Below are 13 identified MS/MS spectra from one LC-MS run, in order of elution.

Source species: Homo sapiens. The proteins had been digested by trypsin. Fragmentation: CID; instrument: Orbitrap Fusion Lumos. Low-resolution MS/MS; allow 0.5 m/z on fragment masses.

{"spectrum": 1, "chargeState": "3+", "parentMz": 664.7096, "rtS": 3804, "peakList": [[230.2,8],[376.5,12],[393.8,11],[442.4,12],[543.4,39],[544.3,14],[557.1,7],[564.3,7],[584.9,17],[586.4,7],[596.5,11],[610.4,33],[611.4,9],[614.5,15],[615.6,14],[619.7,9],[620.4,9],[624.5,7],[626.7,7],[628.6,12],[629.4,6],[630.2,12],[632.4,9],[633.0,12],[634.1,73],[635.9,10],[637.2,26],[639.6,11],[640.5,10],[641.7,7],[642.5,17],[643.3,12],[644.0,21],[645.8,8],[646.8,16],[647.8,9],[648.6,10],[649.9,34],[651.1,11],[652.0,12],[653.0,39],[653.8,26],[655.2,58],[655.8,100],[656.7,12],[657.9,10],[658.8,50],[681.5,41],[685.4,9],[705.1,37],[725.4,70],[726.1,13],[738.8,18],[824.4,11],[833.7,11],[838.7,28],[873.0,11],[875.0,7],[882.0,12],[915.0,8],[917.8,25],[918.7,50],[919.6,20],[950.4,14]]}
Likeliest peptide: [TMT6plex]-SPESRPSVVYPSTK[TMT6plex]
P(correct): 98%
Lower-ranked matches: none found
Modifications: a TMT 6/10/11-plex tag on the N-terminus and a TMT 6/10/11-plex tag on K14; Error: -1.2 ppm; Cleavages seen: 7 of 13; Measured neutral mass: 1991.107 Da; Order not shown by the fragments: P2-E3, S7-V9, Y10-P11, S12-K14
Ions assigned: b5++ = 393.8 | b6++ = 442.4 | b3+ = 543.4 | b3+ 13C = 544.3 | y3+ = 564.3 | b9++ = 584.9 | b4+ = 630.2 | precursor-H2O+++ = 658.8 | y11++ = 725.4 | y5+ = 824.4 | y13++ = 838.7

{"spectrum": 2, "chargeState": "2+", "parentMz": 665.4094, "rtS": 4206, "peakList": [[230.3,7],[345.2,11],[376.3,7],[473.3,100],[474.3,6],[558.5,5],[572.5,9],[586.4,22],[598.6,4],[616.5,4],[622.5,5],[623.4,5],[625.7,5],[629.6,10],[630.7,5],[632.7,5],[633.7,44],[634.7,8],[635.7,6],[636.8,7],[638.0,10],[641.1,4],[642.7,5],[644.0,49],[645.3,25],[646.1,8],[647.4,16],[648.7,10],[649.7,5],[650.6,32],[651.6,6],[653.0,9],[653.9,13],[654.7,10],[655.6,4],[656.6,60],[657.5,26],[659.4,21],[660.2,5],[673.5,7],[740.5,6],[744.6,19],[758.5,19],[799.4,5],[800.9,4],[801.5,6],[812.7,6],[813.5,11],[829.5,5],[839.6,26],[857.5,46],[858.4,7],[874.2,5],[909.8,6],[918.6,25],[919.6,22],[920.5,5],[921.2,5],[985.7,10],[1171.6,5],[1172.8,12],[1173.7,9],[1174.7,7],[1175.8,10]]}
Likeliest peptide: [TMT6plex]-DQLATVPK[TMT6plex]
P(correct): 99%
Lower-ranked matches: none found
Modifications: a TMT 6/10/11-plex tag on the N-terminus and a TMT 6/10/11-plex tag on K8; Error: -2.0 ppm; Cleavages seen: 5 of 7; Measured neutral mass: 1328.804 Da; Order not shown by the fragments: Q2-L3, V6-P7
Ions assigned: b1+ = 345.2 | y1+ = 376.3 | y2+ or b2+ = 473.3 | a3+ = 558.5 | y3+ = 572.5 | b3+ = 586.4 | precursor-H2O++ = 656.6 | y4+ = 673.5 | b5-H2O+ = 740.5 | y5+ = 744.6 | b5+ = 758.5 | b6-H2O+ = 839.6 | b6+ or y6+ = 857.5 | y7+ = 985.7

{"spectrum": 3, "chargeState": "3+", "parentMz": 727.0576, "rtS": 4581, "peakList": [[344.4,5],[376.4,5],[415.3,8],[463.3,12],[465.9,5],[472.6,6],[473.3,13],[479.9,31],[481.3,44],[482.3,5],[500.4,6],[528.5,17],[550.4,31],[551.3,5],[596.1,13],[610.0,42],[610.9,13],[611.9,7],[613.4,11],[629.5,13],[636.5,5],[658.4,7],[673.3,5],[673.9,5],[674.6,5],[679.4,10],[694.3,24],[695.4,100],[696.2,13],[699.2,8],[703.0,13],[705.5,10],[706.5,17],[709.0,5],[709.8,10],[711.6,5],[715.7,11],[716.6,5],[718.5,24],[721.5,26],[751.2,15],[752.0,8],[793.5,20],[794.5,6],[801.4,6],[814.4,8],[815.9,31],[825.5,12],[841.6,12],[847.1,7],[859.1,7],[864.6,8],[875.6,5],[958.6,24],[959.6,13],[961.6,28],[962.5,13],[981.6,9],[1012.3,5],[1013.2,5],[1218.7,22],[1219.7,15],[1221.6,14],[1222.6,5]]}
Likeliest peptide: [TMT6plex]-RMQALEPYPANESSK[TMT6plex]
P(correct): 99%
Lower-ranked matches: none found
Modifications: a TMT 6/10/11-plex tag on the N-terminus and a TMT 6/10/11-plex tag on K15; Error: +0.0 ppm; Cleavages seen: 10 of 14; Measured neutral mass: 2178.151 Da; Order not shown by the fragments: R1-L5
Ions assigned: y1+ = 376.4 | b5++ = 415.3 | y2+ = 463.3 | b6++ = 479.9 | y7++ = 481.3 | b2-NH3+ = 500.4 | b7++ = 528.5 | y3+ = 550.4 | y3+ 13C = 551.3 | b8++ = 610.0 | b9++ = 658.4 | y4+ = 679.4 | b10++ = 694.3 | precursor-H2O+++ = 721.5 | b11++ = 751.2 | y5+ = 793.5 | y5+ 13C = 794.5 | b12++ = 815.9 | b13++ = 859.1 | y6+ = 864.6 | b6+ = 958.6 | b6+ 13C = 959.6 | y7+ = 961.6 | y7+ 13C = 962.5 | b8+ = 1218.7 | b8+ 13C = 1219.7 | y9+ = 1221.6 | y9+ 13C = 1222.6

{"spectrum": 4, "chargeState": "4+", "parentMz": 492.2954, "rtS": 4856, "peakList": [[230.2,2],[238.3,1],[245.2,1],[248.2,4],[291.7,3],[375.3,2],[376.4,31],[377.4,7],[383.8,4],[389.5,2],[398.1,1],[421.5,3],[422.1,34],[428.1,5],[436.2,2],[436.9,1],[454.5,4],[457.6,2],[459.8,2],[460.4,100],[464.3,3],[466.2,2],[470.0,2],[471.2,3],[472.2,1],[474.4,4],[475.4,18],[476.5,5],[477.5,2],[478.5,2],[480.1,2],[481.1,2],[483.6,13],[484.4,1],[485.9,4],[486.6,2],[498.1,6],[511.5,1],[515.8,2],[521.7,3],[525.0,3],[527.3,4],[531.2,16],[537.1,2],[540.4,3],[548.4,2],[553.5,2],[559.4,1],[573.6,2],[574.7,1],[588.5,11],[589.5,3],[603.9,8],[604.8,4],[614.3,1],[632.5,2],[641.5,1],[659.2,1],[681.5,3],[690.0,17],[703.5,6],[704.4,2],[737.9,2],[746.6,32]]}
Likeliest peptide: [TMT6plex]-RK[TMT6plex]EFEDDLVK[TMT6plex]
P(correct): 98%
Lower-ranked matches: none found
Modifications: a TMT 6/10/11-plex tag on the N-terminus, a TMT 6/10/11-plex tag on K2 and a TMT 6/10/11-plex tag on K10; Error: +1.1 ppm; Cleavages seen: 5 of 9; Measured neutral mass: 1965.152 Da; Order not shown by the fragments: R1-F4, E5-D6
Ions assigned: y1+ = 376.4 | y1+ 13C = 377.4 | b6+++ = 422.1 | b7+++ = 460.4 | y6++ = 474.4 | y2+ = 475.4 | y2+ 13C = 476.5 | b9+++ = 531.2 | y3+ = 588.5 | y3+ 13C = 589.5 | b6++ = 632.5 | b7++ = 690.0 | y4+ = 703.5 | y4+ 13C = 704.4 | b8++ = 746.6

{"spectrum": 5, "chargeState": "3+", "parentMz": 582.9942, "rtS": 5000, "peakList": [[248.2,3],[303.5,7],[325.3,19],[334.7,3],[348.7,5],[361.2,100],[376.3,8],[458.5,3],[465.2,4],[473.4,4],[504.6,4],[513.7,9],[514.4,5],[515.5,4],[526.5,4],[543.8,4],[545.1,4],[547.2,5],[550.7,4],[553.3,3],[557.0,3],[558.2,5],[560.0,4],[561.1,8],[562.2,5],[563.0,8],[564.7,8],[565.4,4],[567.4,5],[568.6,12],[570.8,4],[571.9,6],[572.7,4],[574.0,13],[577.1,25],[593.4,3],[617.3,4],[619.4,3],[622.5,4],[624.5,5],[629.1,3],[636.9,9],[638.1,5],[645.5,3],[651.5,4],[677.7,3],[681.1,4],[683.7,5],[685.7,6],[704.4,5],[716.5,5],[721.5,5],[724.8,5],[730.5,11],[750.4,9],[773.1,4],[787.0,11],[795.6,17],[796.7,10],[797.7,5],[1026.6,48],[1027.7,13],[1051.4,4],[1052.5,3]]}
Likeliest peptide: [TMT6plex]-YGRDPPTSVSLGLR
P(correct): 98%
Lower-ranked matches: none found
Modifications: a TMT 6/10/11-plex tag on the N-terminus; Error: -1.1 ppm; Cleavages seen: 4 of 13; Measured neutral mass: 1745.961 Da; Order not shown by the fragments: Y1-D4, P5-S10, L11-G12
Ions assigned: b4++ = 361.2 | y10++ = 513.7 | precursor-H2O+++ = 577.1 | b10++ = 645.5 | b4-NH3+ = 704.4 | b12++ = 730.5 | b13++ = 787.0 | y10+ = 1026.6 | y10+ 13C = 1027.7

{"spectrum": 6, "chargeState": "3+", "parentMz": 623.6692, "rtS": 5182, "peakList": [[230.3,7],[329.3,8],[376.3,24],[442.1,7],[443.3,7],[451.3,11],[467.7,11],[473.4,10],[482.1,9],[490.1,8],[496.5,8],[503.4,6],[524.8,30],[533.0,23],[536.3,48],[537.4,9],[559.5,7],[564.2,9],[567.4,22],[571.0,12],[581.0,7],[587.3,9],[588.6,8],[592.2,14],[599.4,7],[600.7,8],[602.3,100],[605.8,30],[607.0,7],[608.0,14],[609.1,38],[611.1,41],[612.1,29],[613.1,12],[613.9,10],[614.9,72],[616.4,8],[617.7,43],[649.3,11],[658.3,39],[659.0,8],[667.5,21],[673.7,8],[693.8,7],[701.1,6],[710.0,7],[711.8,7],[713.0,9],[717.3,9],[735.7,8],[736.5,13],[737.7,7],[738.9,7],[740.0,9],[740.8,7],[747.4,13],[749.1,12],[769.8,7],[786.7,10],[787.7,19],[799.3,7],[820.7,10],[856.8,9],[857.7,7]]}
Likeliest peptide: [TMT6plex]-EGYQLGQQSLC[Carbamidomethyl]K[TMT6plex]
P(correct): 90%
Lower-ranked matches: none found
Modifications: a TMT 6/10/11-plex tag on the N-terminus, carbamidomethylation on C11 and a TMT 6/10/11-plex tag on K12; Error: -0.5 ppm; Cleavages seen: 5 of 11; Measured neutral mass: 1867.986 Da; Order not shown by the fragments: E1-Q7
Ions assigned: y1+ = 376.3 | b7++ = 503.4 | y2+ = 536.3 | y2+ 13C = 537.4 | b8++ = 567.4 | b9++ = 611.1 | precursor-H2O+++ = 617.7 | y3+ = 649.3 | b10-H2O++ = 658.3 | b10++ = 667.5 | y4+ = 736.5 | y4+ 13C = 737.7

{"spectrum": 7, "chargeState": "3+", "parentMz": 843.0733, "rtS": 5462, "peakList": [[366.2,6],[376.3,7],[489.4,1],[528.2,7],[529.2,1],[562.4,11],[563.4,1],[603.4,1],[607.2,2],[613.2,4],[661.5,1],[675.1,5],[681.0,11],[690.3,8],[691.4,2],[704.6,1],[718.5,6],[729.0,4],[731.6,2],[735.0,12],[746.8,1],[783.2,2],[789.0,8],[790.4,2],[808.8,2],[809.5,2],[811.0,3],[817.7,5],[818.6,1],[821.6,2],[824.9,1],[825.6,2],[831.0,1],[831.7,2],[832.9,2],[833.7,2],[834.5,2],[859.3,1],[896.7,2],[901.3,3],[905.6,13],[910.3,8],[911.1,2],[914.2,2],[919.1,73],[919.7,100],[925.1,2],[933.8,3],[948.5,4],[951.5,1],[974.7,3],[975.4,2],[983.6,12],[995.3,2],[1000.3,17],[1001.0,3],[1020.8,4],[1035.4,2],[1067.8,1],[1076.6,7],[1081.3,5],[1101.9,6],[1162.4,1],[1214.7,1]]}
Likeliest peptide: [TMT6plex]-GSQC[Carbamidomethyl]QSASSGNEC[Carbamidomethyl]NLGVWK[TMT6plex]
P(correct): 90%
Lower-ranked matches: none found
Modifications: a TMT 6/10/11-plex tag on the N-terminus, carbamidomethylation on C4, carbamidomethylation on C13 and a TMT 6/10/11-plex tag on K19; Error: -0.6 ppm; Cleavages seen: 6 of 18; Measured neutral mass: 2526.198 Da; Order not shown by the fragments: G1-A7, S8-G10, N11-N14, G16-V17
Ions assigned: y1+ = 376.3 | y2+ = 562.4 | y2+ 13C = 563.4 | y9++ = 675.1 | y4+ = 718.5 | y5+ = 831.7 | b15++ = 905.6 | b7+ = 948.5 | b17++ = 983.6 | b18++ = 1076.6

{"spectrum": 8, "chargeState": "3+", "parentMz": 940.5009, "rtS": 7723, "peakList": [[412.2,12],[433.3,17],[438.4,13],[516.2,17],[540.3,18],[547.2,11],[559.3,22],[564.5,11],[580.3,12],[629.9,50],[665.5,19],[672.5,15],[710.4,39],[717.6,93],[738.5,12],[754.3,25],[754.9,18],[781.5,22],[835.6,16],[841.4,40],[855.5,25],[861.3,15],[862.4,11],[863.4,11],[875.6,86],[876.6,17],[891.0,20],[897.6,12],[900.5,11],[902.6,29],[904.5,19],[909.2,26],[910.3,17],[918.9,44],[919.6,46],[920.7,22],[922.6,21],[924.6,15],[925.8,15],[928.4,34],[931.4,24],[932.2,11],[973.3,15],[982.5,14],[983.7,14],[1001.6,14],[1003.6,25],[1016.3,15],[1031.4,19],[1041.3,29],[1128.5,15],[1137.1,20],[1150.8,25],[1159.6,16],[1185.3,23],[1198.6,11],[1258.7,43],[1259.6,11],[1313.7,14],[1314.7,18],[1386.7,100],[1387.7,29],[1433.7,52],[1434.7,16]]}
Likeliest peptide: [TMT6plex]-LSEITEEQVQPDAFQPITMGK[TMT6plex]
P(correct): 99%
Lower-ranked matches: none found
Modifications: a TMT 6/10/11-plex tag on the N-terminus and a TMT 6/10/11-plex tag on K21; Error: -0.7 ppm; Cleavages seen: 12 of 20; Measured neutral mass: 2818.481 Da; Order not shown by the fragments: L1-E3, T5-E6, E7-Q8, P11-A13, P16-I17, G20-K21
Ions assigned: y2+ = 433.3 | y6++ = 438.4 | b3+ = 559.3 | y3+ = 564.5 | b9++ = 629.9 | y4+ = 665.5 | b4+ = 672.5 | y11++ = 717.6 | y12++ = 781.5 | b13++ = 835.6 | y6+ = 875.6 | y6+ 13C = 876.6 | b6+ = 902.6 | b14++ = 909.2 | b15++ = 973.3 | y7+ = 1003.6 | y8+ = 1150.8 | b8+ = 1159.6 | b19-H2O++ = 1185.3 | b9+ = 1258.7 | b9+ 13C = 1259.6 | b10+ = 1386.7 | b10+ 13C = 1387.7 | y11+ = 1433.7 | y11+ 13C = 1434.7

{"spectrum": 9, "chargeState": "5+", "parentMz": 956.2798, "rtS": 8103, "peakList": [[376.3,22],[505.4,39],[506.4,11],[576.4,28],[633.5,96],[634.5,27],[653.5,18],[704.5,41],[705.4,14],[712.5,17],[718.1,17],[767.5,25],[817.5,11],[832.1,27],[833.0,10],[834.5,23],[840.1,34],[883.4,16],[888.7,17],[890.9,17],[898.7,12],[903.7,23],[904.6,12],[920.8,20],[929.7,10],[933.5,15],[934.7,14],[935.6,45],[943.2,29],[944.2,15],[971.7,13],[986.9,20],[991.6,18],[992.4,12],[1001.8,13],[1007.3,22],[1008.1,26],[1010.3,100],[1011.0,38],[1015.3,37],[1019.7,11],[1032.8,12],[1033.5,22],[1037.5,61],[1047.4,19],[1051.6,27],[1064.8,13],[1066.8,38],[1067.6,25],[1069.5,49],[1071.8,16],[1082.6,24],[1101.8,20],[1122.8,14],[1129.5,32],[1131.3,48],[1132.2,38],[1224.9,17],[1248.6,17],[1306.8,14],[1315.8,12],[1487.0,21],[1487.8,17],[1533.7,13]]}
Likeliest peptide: [Acetyl]-SQDTEVDMK[TMT6plex]EVELNELEPEK[TMT6plex]QPMNAASGAAMSLAGAEK[TMT6plex]
P(correct): 99%
Lower-ranked matches: none found
Modifications: acetylation on the N-terminus, a TMT 6/10/11-plex tag on K9, a TMT 6/10/11-plex tag on K20 and a TMT 6/10/11-plex tag on K38; Error: -2.6 ppm; Cleavages seen: 17 of 37; Measured neutral mass: 4776.363 Da; Order not shown by the fragments: S1-K9, N14-E15, P18-Q21, P22-A25, A26-A29, M31-L33
Ions assigned: y1+ = 376.3 | y2+ = 505.4 | y2+ 13C = 506.4 | y3+ = 576.4 | y4+ = 633.5 | y4+ 13C = 634.5 | b9++ = 653.5 | y5+ = 704.5 | y5+ 13C = 705.4 | b10++ = 718.1 | b11++ = 767.5 | y6+ or b7+ = 817.5 | b12++ = 832.1 | y21+++ = 840.1 | b13++ = 888.7 | y17++ = 903.7 | y23+++ = 920.8 | y25+++ = 1001.8 | b15++ = 1010.3 | b16++ = 1066.8 | y27+++ = 1082.6 | b25+++ = 1129.5 | b17++ = 1131.3 | b29+++ = 1224.9 | b30+++ = 1248.6 | b21++ = 1487.0 | b11+ = 1533.7

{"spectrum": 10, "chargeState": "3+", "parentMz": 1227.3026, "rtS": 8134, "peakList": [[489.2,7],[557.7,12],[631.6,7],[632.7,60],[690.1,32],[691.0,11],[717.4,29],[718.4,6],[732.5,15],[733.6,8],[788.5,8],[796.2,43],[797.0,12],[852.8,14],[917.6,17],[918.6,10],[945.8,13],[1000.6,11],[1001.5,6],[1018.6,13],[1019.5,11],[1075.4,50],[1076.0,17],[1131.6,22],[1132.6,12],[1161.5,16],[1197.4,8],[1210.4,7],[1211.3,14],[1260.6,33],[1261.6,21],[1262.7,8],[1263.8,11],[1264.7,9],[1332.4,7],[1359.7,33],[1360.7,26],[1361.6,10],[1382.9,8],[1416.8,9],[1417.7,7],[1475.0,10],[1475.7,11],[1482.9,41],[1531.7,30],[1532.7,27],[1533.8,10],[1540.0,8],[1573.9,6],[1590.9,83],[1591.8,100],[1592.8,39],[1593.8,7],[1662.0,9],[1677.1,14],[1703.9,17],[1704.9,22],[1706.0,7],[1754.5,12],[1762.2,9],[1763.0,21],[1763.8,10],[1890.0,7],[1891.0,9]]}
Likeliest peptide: [TMT6plex]-VC[Carbamidomethyl]IDAETLEVGDC[Carbamidomethyl]VSVIPDDSSK[TMT6plex]PLYLAR
P(correct): 99%
Lower-ranked matches: none found
Modifications: a TMT 6/10/11-plex tag on the N-terminus, carbamidomethylation on C2, carbamidomethylation on C13 and a TMT 6/10/11-plex tag on K23; Error: -0.8 ppm; Cleavages seen: 17 of 28; Measured neutral mass: 3678.886 Da; Order not shown by the fragments: V1-C2, C13-V14, S15-V16, P18-D19, S21-K23, P24-R29
Ions assigned: b2+ = 489.2 | y9++ = 632.7 | y10++ = 690.1 | b4+ = 717.4 | b4+ 13C = 718.4 | y6+ = 732.5 | y6+ 13C = 733.6 | b5+ = 788.5 | y12++ = 796.2 | y13++ = 852.8 | b6+ = 917.6 | b6+ 13C = 918.6 | y15++ = 945.8 | b7+ = 1018.6 | y17++ = 1075.4 | b8+ = 1131.6 | y19++ = 1161.5 | b9+ = 1260.6 | b9+ 13C = 1261.6 | y9+ = 1263.8 | y9+ 13C = 1264.7 | b10+ = 1359.7 | b11+ = 1416.8 | b11+ 13C = 1417.7 | b23++ = 1475.0 | b12+ = 1531.7 | b12+ 13C = 1532.7 | y26++ = 1540.0 | y12-NH3+ = 1573.9 | y12+ = 1590.9 | y12+ 13C = 1591.8 | y13+ = 1703.9 | y13+ 13C = 1704.9 | y15+ = 1890.0 | y15+ 13C = 1891.0

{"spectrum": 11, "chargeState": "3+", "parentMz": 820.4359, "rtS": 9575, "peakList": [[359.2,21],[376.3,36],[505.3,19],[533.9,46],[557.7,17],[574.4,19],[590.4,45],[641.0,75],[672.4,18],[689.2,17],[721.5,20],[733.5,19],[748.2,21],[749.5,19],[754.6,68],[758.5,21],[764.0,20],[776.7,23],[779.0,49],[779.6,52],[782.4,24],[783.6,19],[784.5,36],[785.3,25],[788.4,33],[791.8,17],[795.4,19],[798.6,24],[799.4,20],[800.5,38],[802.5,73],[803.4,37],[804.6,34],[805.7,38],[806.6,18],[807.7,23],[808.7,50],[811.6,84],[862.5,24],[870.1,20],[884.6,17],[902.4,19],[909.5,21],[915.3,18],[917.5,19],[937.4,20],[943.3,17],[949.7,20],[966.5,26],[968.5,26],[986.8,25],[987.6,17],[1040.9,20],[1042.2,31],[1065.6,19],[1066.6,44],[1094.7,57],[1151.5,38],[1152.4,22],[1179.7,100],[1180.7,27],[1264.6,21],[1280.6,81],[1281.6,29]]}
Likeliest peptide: [TMT6plex]-TALM[Oxidation]SLFGIPLWYFSQSPR
P(correct): 90%
Lower-ranked matches: none found
Modifications: a TMT 6/10/11-plex tag on the N-terminus and oxidation on M4; Error: -2.6 ppm; Cleavages seen: 8 of 18; Measured neutral mass: 2458.286 Da; Order not shown by the fragments: T1-L6, F7-G8, P10-W12, S15-Q16, P18-R19
Ions assigned: y3+ = 359.2 | y5+ = 574.4 | b9++ = 590.4 | y10++ = 641.0 | y6+ = 721.5 | b12-H2O++ = 779.6 | b12++ = 788.4 | b6+ = 862.5 | b13++ = 870.1 | y7+ = 884.6 | b16-H2O++ = 1042.2 | b8+ = 1066.6 | b17++ = 1094.7 | b9+ = 1179.7 | b9+ 13C = 1180.7 | y10+ = 1280.6 | y10+ 13C = 1281.6

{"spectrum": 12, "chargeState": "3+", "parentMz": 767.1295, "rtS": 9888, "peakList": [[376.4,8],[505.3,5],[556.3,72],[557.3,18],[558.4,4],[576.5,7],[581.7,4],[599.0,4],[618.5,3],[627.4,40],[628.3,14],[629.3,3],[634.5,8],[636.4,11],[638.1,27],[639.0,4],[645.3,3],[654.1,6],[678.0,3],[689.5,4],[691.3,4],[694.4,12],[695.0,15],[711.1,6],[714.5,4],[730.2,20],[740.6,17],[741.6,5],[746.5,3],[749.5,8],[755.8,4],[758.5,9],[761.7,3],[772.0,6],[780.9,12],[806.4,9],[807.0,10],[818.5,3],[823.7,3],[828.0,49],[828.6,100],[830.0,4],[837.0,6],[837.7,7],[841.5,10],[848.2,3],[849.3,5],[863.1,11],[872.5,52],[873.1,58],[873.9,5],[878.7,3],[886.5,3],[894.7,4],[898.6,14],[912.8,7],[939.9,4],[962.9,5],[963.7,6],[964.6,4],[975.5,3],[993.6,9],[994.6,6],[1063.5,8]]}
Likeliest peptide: [TMT6plex]-FLAAFTLPALLATLAPQGVR
P(correct): 90%
Lower-ranked matches: none found
Modifications: a TMT 6/10/11-plex tag on the N-terminus; Error: +0.0 ppm; Cleavages seen: 8 of 19; Measured neutral mass: 2298.367 Da; Order not shown by the fragments: F1-L7, P8-L10, P16-V19
Ions assigned: y5+ = 556.3 | y5+ 13C = 557.3 | y6+ = 627.4 | y6+ 13C = 628.3 | b10++ = 638.1 | y13++ = 654.1 | b11++ = 694.4 | b12++ = 730.2 | y7+ = 740.6 | y7+ 13C = 741.6 | b13++ = 780.9 | b14-H2O++ = 828.0 | b14++ = 837.0 | y8+ = 841.5 | b15++ = 872.5 | b7+ = 993.6 | b7+ 13C = 994.6 | b19++ = 1063.5

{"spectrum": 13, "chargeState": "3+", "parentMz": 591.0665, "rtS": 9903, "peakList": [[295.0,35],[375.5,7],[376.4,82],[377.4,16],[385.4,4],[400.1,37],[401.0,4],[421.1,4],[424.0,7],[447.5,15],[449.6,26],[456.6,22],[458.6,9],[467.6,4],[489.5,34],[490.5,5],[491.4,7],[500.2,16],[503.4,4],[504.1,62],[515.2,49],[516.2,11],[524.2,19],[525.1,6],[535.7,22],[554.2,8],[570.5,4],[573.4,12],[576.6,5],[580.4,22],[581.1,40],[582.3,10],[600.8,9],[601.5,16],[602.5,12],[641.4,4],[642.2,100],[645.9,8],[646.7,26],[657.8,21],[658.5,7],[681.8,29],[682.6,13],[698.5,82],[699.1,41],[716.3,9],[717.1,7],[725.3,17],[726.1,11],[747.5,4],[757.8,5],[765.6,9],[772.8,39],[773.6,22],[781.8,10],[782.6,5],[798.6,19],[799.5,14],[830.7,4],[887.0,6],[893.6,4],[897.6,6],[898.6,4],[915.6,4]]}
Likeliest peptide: [TMT6plex]-LPGLGIIIYLLK[TMT6plex]
P(correct): 90%
Lower-ranked matches: none found
Modifications: a TMT 6/10/11-plex tag on the N-terminus and a TMT 6/10/11-plex tag on K12; Error: -0.7 ppm; Cleavages seen: 4 of 11; Measured neutral mass: 1770.178 Da; Order not shown by the fragments: L1-I7, Y9-L10
Ions assigned: y1+ = 376.4 | y1+ 13C = 377.4 | b7++ = 447.5 | y2+ = 489.5 | y2+ 13C = 490.5 | b8++ = 504.1 | b10++ = 642.2 | b11++ = 698.5 | y4-H2O+ = 747.5 | y4+ = 765.6 | b7+ = 893.6